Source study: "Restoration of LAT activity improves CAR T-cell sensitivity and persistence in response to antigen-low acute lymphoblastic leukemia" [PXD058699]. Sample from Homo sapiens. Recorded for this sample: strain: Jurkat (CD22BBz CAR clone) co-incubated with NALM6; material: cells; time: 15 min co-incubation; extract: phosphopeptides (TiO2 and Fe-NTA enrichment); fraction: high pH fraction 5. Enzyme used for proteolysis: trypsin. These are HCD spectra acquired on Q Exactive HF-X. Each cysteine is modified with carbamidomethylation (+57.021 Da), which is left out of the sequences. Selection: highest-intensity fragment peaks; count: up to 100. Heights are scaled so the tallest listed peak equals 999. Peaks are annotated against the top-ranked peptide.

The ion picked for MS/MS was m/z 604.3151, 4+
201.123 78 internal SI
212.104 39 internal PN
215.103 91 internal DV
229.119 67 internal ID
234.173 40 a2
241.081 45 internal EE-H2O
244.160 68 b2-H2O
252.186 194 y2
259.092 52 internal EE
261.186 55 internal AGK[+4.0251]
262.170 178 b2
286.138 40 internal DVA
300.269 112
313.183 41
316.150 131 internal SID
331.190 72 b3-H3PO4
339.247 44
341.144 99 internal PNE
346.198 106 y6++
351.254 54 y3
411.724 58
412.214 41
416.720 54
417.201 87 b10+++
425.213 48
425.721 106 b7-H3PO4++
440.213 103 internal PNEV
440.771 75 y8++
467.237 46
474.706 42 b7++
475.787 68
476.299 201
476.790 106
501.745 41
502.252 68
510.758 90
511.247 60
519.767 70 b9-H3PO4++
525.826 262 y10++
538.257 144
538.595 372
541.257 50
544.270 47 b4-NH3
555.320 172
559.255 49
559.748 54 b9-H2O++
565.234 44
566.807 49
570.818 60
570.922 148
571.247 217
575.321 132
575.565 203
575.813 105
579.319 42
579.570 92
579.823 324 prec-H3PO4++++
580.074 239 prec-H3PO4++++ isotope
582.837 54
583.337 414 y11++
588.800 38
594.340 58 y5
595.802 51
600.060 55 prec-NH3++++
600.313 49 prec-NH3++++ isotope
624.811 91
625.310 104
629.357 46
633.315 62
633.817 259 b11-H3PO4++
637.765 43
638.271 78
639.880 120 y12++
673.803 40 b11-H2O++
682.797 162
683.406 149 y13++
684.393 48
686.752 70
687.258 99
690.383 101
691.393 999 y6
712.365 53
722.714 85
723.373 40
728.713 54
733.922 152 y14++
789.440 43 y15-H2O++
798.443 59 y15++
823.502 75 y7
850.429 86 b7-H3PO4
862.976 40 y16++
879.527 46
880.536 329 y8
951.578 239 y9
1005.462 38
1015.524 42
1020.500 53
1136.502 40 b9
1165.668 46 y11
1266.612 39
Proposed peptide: K[+4.0251]ES[+79.9663]K[+4.0251]EEETSIDVAGK[+4.0251]PNEVTK[+4.0251]
Confidence: 99%
Other possibilities: nothing close
Chemical formula: C97H149[2H]16N26O42P; Theoretical neutral mass: 2413.2317 Da; Mass error: -0.2 ppm; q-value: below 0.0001; Protein match: Monocarboxylate transporter 1 (SLC16A1, P53985); Position in protein: 459-479; Protein's organism: Homo sapiens